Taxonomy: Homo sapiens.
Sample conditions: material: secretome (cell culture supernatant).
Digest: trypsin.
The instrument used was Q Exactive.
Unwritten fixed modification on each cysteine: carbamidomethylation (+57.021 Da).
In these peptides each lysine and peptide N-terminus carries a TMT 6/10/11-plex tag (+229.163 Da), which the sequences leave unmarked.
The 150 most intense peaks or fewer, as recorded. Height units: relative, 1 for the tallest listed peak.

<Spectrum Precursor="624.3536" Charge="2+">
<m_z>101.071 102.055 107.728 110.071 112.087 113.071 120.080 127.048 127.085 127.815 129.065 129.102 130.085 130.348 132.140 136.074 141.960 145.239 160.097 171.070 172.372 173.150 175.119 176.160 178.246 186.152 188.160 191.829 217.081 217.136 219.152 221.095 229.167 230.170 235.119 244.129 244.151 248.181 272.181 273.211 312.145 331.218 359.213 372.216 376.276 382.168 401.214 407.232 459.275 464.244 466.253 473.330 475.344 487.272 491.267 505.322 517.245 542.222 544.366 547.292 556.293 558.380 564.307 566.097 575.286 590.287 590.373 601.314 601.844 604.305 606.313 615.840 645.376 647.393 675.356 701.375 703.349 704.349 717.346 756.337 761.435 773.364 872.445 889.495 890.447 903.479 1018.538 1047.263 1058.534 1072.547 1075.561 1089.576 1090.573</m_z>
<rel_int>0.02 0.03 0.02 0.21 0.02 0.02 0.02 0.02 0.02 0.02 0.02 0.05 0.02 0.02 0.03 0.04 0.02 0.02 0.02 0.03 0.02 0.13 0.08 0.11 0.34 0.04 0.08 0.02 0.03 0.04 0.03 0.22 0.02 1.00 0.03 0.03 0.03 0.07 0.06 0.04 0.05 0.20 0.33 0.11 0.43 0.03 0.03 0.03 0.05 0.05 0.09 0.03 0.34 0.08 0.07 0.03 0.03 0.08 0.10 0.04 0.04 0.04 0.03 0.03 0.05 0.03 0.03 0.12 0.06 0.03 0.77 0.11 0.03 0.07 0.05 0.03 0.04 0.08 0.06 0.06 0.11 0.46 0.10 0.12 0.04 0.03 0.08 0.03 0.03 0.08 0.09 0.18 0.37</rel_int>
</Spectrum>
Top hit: EQNGDVK (almost certain)
PTMs: only the fixed ones
Formula: C47[13C]8H92N12[15N]2O18
Calculated mass: 1246.6923 Da
Protein: 26S proteasome non-ATPase regulatory subunit 12 (PSMD12, O00232)
Position in protein: 154-160
Observed mass: 1246.693 Da
Labelled peaks: 101.071: immonium Q, 102.055: immonium E, 230.170: whole tag, 331.218: a1, 359.213: b1, 372.216: y5-H2O²⁺, 376.276: y1, 459.275: a2, 475.344: y2, 487.272: b2, 590.373: y3, 601.314: b3, 615.840: prec-NH3²⁺, 647.393: y4, 756.337: b5-NH3, 761.435: y5, 773.364: b5, 889.495: y6